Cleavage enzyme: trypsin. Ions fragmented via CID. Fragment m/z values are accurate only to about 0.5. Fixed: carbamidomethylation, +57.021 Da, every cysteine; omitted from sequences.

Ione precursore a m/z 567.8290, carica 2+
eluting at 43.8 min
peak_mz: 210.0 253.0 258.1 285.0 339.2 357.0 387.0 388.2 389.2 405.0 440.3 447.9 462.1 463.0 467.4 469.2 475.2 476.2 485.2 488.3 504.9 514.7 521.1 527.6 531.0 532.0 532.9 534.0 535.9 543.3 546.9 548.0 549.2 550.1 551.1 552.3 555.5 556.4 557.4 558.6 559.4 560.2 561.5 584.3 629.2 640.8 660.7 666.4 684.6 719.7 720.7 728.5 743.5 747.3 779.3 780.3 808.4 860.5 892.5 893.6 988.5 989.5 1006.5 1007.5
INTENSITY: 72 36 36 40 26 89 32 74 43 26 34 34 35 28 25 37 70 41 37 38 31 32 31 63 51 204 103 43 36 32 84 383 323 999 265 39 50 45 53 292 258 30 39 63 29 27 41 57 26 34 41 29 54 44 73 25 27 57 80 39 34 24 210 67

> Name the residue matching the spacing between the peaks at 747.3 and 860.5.
The gap amounts to 113.2; the matching residue is leucine or isoleucine (L/I) at residue mass 113.1.

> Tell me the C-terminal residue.
Lysine, written K.

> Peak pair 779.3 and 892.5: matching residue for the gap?
The spacing of 113.2 matches leucine or isoleucine (L/I), whose residue mass is 113.1.

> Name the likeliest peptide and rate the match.
#1 KNLIDYIQK	very strong

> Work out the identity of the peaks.
m/z 388.2: y3
m/z 666.4: y5
m/z 779.3: y6
m/z 892.5: y7
m/z 1006.5: y8
m/z 469.2: b4
m/z 584.3: b5
m/z 747.3: b6
m/z 860.5: b7
m/z 258.1: y2-NH3
m/z 339.2: b3-NH3
m/z 558.6: precursor-H2O(2+)
m/z 780.3: y6 13C
m/z 893.6: y7 13C
m/z 1007.5: y8 13C

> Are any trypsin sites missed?
The missed-cleavage count is 1, with no cut after K1.

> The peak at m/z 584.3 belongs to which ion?
It is b5 at m/z 584.3: the first 5 residues (KNLID), charge 1+.

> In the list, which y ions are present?
y3, y5, y6, y7 and y8.